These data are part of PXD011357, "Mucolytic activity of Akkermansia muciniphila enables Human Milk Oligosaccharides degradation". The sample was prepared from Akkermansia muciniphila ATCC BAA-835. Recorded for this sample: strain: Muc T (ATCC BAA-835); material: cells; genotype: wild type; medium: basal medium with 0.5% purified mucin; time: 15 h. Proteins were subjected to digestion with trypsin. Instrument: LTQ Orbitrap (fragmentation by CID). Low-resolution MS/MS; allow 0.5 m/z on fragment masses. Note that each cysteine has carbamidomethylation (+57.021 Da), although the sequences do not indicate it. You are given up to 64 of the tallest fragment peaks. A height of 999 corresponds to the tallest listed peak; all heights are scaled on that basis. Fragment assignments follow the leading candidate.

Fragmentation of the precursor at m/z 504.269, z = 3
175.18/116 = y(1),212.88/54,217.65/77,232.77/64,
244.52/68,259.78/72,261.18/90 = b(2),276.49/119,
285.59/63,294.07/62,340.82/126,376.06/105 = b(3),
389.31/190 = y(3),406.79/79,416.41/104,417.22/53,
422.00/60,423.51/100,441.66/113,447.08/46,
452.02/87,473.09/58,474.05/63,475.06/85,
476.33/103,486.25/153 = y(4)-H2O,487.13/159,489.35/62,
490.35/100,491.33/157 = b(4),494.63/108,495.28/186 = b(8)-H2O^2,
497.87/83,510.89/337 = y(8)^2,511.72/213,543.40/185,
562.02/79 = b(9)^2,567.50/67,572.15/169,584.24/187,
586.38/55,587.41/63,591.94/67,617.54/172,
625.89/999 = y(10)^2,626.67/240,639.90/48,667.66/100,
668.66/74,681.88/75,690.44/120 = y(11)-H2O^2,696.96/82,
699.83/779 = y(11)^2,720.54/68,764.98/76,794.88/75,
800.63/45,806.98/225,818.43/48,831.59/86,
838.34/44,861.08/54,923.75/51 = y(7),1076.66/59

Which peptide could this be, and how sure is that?
LFDDPKKYDLTR 99%

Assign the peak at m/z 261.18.
At m/z 261.18: b(2), corresponding to the first 2 residues (LF), charge 1+.